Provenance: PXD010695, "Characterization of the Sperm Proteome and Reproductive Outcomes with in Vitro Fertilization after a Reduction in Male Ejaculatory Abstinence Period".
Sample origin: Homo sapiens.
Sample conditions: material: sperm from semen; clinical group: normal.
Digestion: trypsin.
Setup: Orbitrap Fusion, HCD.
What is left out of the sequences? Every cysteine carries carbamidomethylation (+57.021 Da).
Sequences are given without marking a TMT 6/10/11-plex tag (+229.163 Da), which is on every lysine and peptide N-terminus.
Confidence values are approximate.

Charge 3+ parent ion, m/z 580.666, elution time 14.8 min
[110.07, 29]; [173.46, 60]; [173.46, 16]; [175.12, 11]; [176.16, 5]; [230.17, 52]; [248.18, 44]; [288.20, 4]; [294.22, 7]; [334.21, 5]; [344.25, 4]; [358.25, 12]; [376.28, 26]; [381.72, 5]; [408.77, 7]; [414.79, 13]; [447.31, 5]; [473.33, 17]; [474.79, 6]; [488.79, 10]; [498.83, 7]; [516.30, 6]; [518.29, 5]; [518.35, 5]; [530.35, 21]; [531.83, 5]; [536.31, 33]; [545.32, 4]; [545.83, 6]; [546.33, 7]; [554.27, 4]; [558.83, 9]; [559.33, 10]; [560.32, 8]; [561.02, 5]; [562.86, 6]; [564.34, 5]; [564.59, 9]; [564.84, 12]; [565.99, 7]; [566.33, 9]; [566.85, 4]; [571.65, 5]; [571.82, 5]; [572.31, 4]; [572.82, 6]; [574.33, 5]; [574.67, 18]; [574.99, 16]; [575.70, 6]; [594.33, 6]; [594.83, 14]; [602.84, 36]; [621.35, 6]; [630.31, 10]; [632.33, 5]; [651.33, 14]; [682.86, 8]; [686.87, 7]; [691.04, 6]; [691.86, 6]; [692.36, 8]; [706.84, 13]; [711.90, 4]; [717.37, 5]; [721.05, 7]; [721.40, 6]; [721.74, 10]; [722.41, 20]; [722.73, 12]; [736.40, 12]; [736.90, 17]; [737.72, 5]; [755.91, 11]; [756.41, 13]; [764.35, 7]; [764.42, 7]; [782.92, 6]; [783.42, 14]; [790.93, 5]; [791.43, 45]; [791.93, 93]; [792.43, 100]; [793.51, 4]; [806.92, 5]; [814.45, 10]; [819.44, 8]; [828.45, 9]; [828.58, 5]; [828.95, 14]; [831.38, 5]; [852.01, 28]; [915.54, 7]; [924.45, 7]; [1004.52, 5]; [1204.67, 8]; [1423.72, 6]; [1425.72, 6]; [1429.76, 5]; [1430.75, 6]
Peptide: KQTCLDCK
ID confidence: 99%
PTMs: only the fixed ones
Chemical formula: C65[13C]12H133N16[15N]3O21S2
Explained intensity: 21%
Cleavages seen: 7 of 7
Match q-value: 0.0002
Neutral mass: 1738.976 Da
Order not shown by the fragments: none
Annotation: y1 = 376.28, y2 = 536.31, y3 = 651.33, y4 = 764.42, y5 = 924.45, b1^2 = 294.22, b2^2 = 358.25, b3^2 = 408.77, b4^2 = 488.79, b6 = 1204.67, b6^2 = 602.84, b7^2 = 682.86, y2-18 = 518.29, b6-17^2 = 594.33, p-18^3 = 574.67, p-17^3 = 574.99, cleaved tag = 230.17